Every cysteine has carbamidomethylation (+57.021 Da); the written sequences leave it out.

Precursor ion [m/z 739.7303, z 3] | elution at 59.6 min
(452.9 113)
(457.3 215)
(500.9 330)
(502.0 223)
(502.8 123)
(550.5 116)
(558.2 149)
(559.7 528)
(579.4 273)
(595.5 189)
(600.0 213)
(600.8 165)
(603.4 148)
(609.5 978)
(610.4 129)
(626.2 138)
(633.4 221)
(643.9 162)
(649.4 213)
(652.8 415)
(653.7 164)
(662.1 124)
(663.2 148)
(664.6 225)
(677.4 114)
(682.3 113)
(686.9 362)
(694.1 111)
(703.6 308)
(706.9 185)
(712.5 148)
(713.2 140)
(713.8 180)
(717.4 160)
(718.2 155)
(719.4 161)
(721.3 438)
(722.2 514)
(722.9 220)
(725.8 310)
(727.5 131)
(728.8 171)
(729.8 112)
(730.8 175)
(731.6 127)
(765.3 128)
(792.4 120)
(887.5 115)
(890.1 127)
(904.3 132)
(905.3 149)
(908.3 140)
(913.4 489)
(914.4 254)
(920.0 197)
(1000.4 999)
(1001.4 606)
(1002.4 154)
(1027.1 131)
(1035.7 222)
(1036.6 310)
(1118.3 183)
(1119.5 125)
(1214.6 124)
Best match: RVVTIDGYVDVSPNEEALLK
Match probability: 90%
PTMs: none | Formula: C98H161N25O33 | Theoretical neutral mass: 2216.1689 Da | Precursor mass error: +0.1 ppm | Bonds covered: 5 of 19 | Measured neutral mass: 2216.169 Da
Annotated peaks:
(452.9 113) (b8++)
(457.3 215) (?)
(500.9 330) (y9++)
(502.0 223) (?)
(502.8 123) (?)
(550.5 116) (y10++)
(558.2 149) (?)
(559.7 528) (b10++)
(579.4 273) (?)
(595.5 189) (?)
(600.0 213) (?)
(600.8 165) (?)
(603.4 148) (?)
(609.5 978) (b11++)
(610.4 129) (?)
(626.2 138) (?)
(633.4 221) (?)
(643.9 162) (?)
(649.4 213) (?)
(652.8 415) (b12++)
(653.7 164) (?)
(662.1 124) (?)
(663.2 148) (?)
(664.6 225) (?)
(677.4 114) (?)
(682.3 113) (?)
(686.9 362) (?)
(694.1 111) (?)
(703.6 308) (?)
(706.9 185) (?)
(712.5 148) (?)
(713.2 140) (?)
(713.8 180) (?)
(717.4 160) (?)
(718.2 155) (?)
(719.4 161) (?)
(721.3 438) (?)
(722.2 514) (?)
(722.9 220) (?)
(725.8 310) (?)
(727.5 131) (?)
(728.8 171) (?)
(729.8 112) (?)
(730.8 175) (?)
(731.6 127) (?)
(765.3 128) (?)
(792.4 120) (?)
(887.5 115) (b16++ or b8-NH3+)
(890.1 127) (?)
(904.3 132) (b8+)
(905.3 149) (?)
(908.3 140) (?)
(913.4 489) (y8+)
(914.4 254) (y8+ M+1)
(920.0 197) (?)
(1000.4 999) (y9+)
(1001.4 606) (y9+ M+1)
(1002.4 154) (?)
(1027.1 131) (?)
(1035.7 222) (?)
(1036.6 310) (?)
(1118.3 183) (?)
(1119.5 125) (?)
(1214.6 124) (y11+)

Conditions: The proteins were cleaved with trypsin. Acquired with CID fragmentation. The fragment scans are low resolution (about ±0.5 m/z).